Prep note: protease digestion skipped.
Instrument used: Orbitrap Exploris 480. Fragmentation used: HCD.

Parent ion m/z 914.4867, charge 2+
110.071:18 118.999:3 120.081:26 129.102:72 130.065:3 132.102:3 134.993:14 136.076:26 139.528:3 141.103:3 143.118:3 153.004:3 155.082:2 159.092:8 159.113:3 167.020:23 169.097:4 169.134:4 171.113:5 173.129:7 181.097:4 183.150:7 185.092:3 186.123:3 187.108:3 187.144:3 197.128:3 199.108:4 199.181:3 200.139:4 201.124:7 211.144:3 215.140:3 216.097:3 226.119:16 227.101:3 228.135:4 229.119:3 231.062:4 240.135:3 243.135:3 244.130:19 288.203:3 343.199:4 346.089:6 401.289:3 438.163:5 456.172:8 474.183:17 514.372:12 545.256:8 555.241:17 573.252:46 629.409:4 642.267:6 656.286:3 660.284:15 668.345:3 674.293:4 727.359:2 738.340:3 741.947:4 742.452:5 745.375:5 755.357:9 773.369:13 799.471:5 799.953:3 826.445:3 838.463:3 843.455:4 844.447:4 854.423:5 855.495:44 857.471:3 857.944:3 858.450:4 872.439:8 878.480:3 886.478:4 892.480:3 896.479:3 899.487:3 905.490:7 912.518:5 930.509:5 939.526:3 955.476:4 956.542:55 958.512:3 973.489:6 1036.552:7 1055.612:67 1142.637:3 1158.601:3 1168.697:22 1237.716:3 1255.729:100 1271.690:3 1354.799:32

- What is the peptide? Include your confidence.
  DDDKVSIVTPEDILRL 99%

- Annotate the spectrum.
  1255.729  y11
1055.612  y9
956.542  y8
573.252  b5
855.495  y7
1354.799  y12
1168.697  y10
244.130  internal-DK
555.241  b5-18
474.183  b4
660.284  b6
773.369  b7
514.372  y4
755.357  b7-18
456.172  b4-18
872.439  b8
545.256  a5
905.490  precursor-18^2+
173.129  internal-SI-28
201.124  internal-SI
973.489  b9
346.089  b3
642.267  b6-18
171.113  internal-TP-28
799.471  y14^2+
745.375  a7
854.423  b8-18
742.452  y13^2+ M+1
199.108  internal-TP
741.947  y13^2+
955.476  b9-18
343.199  internal-DKV
231.062  b2
169.097  internal-VS-18
181.097  internal-TP-18
844.447  a8
187.108  internal-VS
1237.716  y11-18
159.113  internal-VS-28
838.463  y7-17
939.526  y8-17
401.289  y3
132.102  y1
227.101  internal-PE
229.119  internal-DI
288.203  y2

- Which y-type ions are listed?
  y1, y2, y3, y4, y7, y8, y9, y10, y11, y12, y13 and y14.

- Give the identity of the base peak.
  What appears at m/z 1255.729 is y11, namely the last 11 residues (SIVTPEDILRL), charge 1+.

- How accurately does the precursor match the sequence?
  Calc. m/z 914.4886, error -2.0 ppm.

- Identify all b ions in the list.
  b2, b3, b4, b5, b6, b7, b8 and b9.